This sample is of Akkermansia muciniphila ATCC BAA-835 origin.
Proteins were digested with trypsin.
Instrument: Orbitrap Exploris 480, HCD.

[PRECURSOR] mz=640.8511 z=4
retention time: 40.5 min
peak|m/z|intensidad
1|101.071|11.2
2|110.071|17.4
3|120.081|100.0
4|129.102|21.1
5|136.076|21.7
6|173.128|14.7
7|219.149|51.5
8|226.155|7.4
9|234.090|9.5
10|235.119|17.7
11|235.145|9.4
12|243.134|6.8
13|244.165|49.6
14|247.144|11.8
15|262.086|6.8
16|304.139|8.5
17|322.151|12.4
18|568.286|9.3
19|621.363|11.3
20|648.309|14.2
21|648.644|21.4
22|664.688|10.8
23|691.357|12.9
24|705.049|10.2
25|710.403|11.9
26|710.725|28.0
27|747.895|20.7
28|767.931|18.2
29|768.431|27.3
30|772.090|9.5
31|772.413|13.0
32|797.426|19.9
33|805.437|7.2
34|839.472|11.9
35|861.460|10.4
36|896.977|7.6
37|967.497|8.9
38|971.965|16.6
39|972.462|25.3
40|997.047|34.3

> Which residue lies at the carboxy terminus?
Lysine (K)

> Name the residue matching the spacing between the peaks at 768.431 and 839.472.
The separation is 71.041, consistent with alanine (A) at residue mass 71.037.

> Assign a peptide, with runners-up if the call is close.
FVSPHPIGFRQDLVQAFTYLPK (99%)

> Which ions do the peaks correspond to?
101.07: immonium Q
110.07: immonium H
120.08: immonium F
129.10: y1-H2O
136.08: immonium Y
219.15: a2
226.16: y2-H2O
235.12: internal-PH
244.17: y2
247.14: b2
304.14: internal-SPH-H2O
322.15: internal-SPH
568.29: b5
621.36: y5
691.36: b12++
710.73: y18+++
747.90: b13++
768.43: y6
772.09: y20+++
797.43: b14++
805.44: b21+++
839.47: y7
861.46: b15++
896.98: b16++
997.05: y17++

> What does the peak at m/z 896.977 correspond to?
m/z 896.977 represents b16++, namely the first 16 residues (FVSPHPIGFRQDLVQA), charge 2+.

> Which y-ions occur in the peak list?
y2, y5, y6, y7, y17, y18 and y20.

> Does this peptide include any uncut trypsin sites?
Missed sites: 1, after R10.

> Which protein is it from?
tRNA-2-methylthio-N(6)-dimethylallyladenosine synthase (miaB, B2UQE7), residues 250 to 271.